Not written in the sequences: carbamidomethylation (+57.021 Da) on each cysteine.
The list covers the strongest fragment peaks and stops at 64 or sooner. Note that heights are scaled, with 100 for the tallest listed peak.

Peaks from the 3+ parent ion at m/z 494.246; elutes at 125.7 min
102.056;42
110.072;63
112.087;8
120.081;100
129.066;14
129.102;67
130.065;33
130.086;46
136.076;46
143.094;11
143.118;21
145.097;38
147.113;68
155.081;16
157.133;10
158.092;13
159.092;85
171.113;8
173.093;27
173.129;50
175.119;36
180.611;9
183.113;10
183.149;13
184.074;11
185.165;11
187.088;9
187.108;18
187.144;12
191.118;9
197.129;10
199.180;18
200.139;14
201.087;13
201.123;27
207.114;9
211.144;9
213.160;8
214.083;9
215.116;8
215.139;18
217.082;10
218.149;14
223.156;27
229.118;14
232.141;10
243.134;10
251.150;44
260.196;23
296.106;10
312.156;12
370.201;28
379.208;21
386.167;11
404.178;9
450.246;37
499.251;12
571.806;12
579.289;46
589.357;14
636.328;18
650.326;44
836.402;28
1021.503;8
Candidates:
#1 TASSGLQWAEAFGR (prob. 99%)
Molecular formula: C65H97N19O21
Bond coverage: 9 of 13
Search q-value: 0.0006
Species: Caenorhabditis elegans
Order taken from the database: T1-A2, S3-G5, L6-Q7
Labelled peaks: immonium E at 102.056, immonium R-NH3 at 112.087, immonium F at 120.081, a2 at 145.097, b2-H2O at 155.081, y1-NH3 at 158.092, immonium W at 159.092, b2 at 173.093, y1 at 175.119, y2-NH3 at 215.116, y2 at 232.141, y3 at 379.208, b5-H2O at 386.167, b5 at 404.178, y4 at 450.246, b6-H2O at 499.251, y5 at 579.289, y6 at 650.326, y7 at 836.402

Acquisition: Species listed for the study: Caenorhabditis elegans and Homo sapiens. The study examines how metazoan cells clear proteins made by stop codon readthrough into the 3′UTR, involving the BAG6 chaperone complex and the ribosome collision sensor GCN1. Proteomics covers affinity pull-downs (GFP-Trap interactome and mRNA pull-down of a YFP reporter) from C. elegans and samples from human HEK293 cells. Peptides were generated by digestion with trypsin. The peptide ions were fragmented by HCD; the mass spectrometer was Q Exactive HF.